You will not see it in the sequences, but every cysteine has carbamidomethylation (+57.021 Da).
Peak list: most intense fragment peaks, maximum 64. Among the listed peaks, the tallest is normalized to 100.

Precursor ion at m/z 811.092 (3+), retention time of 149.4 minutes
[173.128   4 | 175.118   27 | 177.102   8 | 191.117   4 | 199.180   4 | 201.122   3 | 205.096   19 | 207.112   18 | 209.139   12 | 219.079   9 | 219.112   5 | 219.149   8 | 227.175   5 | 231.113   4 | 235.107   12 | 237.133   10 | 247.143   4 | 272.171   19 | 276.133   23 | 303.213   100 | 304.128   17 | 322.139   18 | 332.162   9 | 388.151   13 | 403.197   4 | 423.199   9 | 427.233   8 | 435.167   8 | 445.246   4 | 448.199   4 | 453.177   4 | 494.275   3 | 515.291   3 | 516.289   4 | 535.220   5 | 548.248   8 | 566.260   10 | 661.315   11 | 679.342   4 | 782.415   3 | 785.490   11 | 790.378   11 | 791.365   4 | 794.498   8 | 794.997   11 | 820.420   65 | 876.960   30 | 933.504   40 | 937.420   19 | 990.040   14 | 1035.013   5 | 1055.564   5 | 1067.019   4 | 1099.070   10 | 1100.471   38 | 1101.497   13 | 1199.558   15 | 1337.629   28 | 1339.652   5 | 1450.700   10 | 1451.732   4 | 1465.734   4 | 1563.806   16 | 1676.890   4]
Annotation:
175.118: y1 +R
303.213: y2 +K
515.291: y4 +PD
820.420: y15^2+
876.960: y16^2+ +L
933.504: y17^2+ +L
990.040: y18^2+ +I
1055.564: y19^2+ +M
1099.070: y20^2+ +S
235.107: b2 +AY
322.139: b3 +S
453.177: b4 +M
566.260: b5 +I
679.342: b6 +L
782.415: y7-NH3
304.128: b3-H2O
435.167: b4-H2O
548.248: b5-H2O
207.112: a2
199.180: int(IL-CO)
219.079: int(SM)
227.175: int(IL)
332.162: int(SMI)
445.246: int(SMIL)
Best candidate: AYSMILLPAEEEATLGARPDKR
P(correct): 90%
Formula: C106H175N29O34S; Backbone bonds with an ion: 9 of 21; Precursor neutral mass: 2430.254 Da

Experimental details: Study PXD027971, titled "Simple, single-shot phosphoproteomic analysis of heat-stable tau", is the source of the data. The study's record names Macaca mulatta and Rattus norvegicus. Proteins were proteolysed with trypsin. Acquisition was done on Q Exactive.